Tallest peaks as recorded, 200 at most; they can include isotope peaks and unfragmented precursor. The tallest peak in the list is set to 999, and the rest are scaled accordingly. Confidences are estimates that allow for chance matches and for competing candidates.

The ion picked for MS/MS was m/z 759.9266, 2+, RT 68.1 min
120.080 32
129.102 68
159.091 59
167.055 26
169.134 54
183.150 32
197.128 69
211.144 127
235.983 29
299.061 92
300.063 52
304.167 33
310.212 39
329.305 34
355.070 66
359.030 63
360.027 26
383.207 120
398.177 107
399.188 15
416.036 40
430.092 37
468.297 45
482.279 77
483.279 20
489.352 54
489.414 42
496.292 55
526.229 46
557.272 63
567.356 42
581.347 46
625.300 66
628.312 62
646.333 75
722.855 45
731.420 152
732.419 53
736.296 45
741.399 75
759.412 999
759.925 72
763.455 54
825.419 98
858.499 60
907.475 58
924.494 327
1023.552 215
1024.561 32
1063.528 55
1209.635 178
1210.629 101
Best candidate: IPVWVVSLVQHNQ
Match confidence: very high
Modifications: none; Monoisotopic mass: 1517.8354 Da; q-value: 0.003; From protein: Atypical chemokine receptor 3 (ACKR3, P25106); Position in protein: 97-109; Order not fixed by the main ion series: I1-P2, S7-L8, H11-Q13
Annotated peaks: 398.177 is y3; 526.229 is y4; 625.300 is y5; 825.419 is y7; 924.494 is y8; 1023.552 is y9; 1209.635 is y10; 211.144 is b2; 310.212 is b3; 496.292 is b4; 907.475 is y8-17; 646.333 is y11-17^2; 763.455 is b7-18; 183.150 is a2; 468.297 is a4; 759.925 is p^2; 169.134 is int PV-28; 197.128 is int PV; 383.207 is int PVW; 581.347 is int PVWVV; 159.091 is immonium W; 1024.561 is y9 M+1; 1210.629 is y10 M+1

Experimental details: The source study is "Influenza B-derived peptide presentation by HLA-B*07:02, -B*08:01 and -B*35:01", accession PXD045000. The sample was sourced from Homo sapiens. Conditions of this sample: strain: C1R.B*07:02; material: B-lymphoblastoid cells; genotype: transfected with HLA-B*07:02; treatment: uninfected; extract: HLA class I peptides immunopurified with W6/32 antibody; fraction: pool 8. No protease was used to prepare these peptides. Source instrument: Q Exactive.